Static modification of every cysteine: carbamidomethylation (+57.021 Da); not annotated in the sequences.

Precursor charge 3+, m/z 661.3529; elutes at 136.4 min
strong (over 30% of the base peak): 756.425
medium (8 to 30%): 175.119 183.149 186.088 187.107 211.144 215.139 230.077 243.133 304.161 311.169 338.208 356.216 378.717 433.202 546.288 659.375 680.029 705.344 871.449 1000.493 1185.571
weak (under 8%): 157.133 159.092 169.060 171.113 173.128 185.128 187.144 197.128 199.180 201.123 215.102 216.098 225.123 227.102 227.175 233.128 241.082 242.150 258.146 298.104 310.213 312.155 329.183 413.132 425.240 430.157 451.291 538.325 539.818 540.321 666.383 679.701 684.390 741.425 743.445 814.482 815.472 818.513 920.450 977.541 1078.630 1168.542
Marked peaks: 175.119 -> y1, 304.161 -> y2, 433.202 -> y3, 546.288 -> y4, 659.375 -> y5, 756.425 -> y6, 378.717 -> y6++, 871.449 -> y7, 1000.493 -> y8, 1185.571 -> y10, 243.133 -> b2, 356.216 -> b3, 684.390 -> b6, 1168.542 -> y10-NH3, 225.123 -> b2-H2O, 338.208 -> b3-H2O, 451.291 -> b4-H2O, 666.383 -> b6-H2O, 215.139 -> a2, 171.113 -> internal-IG, 173.128 -> internal-SI-CO, 183.149 -> internal-PL-CO, 186.088 -> internal-GQ, 199.180 -> internal-LI-CO, 201.123 -> internal-SI, 211.144 -> internal-PL, 216.098 -> internal-QS, 227.175 -> internal-LI, 242.150 -> internal-LQ, 258.146 -> internal-SIG, 311.169 -> internal-LQS-H2O, 329.183 -> internal-LQS, 430.157 -> internal-GQED
Proposed peptide: ELILQSIGQEDPLLEER
Conf.: 99%
Modifications: none; Elemental formula: C86H144N22O31; Share of listed intensity explained: 74%; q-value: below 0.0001; Source protein: Flagellar motor switch protein FliG (fliG, O66891); Neutral mass: 1981.037 Da

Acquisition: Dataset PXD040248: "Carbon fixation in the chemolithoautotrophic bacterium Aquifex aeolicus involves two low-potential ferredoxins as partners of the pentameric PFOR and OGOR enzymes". Sample source (organism): Aquifex aeolicus. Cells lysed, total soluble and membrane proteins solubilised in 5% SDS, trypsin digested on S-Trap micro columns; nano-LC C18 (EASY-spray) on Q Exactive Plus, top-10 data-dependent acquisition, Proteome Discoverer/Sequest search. Sample details: strain: VF5; material: cells; medium: SME mineral medium with thiosulfate under H2/CO2; time: late exponential phase; extract: total protein extract (5% SDS), S-Trap digestion. Protein cleavage by trypsin. Ions fragmented via HCD.